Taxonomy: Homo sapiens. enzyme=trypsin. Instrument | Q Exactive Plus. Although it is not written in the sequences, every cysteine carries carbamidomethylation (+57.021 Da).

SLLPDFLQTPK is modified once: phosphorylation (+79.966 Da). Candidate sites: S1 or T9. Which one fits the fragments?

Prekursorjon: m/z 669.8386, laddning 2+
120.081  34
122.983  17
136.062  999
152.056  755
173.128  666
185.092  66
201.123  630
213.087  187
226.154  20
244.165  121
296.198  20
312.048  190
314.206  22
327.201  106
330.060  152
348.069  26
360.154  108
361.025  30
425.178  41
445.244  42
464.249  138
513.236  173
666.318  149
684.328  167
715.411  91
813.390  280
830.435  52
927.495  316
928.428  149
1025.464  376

The peptide is SLLPDFLQT(+79.97)PK, with the modification on T9. Ion evidence (b2+ at 201.123, y6+ at 813.390 and y8+ at 1025.464) fits T9, not S1.

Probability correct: 0.99
Fragment ions: 120.081 immonium F, 173.128 a2+, 185.092 int PD-CO, 201.123 b2+, 213.087 int PD, 226.154 y2-H2O+, 244.165 y2+, 296.198 b3-H2O+, 314.206 b3+, 327.201 y3-H3PO4+, 360.154 int PDF, 425.178 y3+, 464.249 y8-H3PO4++, 513.236 y8++, 666.318 y5+, 715.411 y6-H3PO4+, 813.390 y6+, 830.435 y7-H3PO4+, 927.495 y8-H3PO4+, 1025.464 y8+